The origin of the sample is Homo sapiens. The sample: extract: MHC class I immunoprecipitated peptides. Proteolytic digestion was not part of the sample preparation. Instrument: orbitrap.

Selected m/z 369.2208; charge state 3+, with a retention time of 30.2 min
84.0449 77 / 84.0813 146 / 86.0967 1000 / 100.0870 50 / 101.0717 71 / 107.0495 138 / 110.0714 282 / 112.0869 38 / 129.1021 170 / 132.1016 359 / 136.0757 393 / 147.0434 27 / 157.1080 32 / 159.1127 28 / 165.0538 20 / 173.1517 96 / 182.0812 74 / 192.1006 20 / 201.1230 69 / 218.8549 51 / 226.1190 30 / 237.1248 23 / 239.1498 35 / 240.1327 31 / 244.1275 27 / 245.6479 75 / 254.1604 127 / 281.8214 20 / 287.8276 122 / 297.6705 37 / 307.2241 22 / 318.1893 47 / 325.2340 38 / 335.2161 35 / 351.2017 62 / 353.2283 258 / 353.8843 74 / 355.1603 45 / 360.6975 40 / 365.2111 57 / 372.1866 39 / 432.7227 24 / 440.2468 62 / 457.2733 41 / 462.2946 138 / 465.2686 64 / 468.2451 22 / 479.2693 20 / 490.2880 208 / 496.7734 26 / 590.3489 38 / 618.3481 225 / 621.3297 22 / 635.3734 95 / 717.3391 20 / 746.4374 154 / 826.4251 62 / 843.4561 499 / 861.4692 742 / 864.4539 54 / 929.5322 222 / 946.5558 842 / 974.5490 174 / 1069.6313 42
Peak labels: y1 132.1016, b2 254.1604, b3 353.2283, b4 490.2880, b4++ 245.6479, b5 618.3481, b6 746.4374, b7 861.4692, b8 974.5490, b3-H2O 335.2161, b6-NH3++ 365.2111, b7-H2O 843.4561, b8-NH3++ 479.2693, a3 325.2340, a4 462.2946, a5 590.3489, a8 946.5558, internal-KD 244.1275, internal-QKD 372.1866, imm(Q-NH3) 84.0449, imm(K-NH3) 84.0813, imm(L/I) 86.0967, imm(Q) 101.0717, imm(H) 110.0714, imm(R-NH3) 112.0869
Sequence: RPVHQKDIL (prob. 99%)
Modifications: none; Monoisotopic mass: 1104.6404 Da; Mass error: +0.2 ppm; Explained intensity: 69%; Bond coverage: 7 of 8; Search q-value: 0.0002; Source protein: PMS1 protein homolog 1 (PMS1, P54277); Location: 265-273; Precursor neutral mass: 1104.641 Da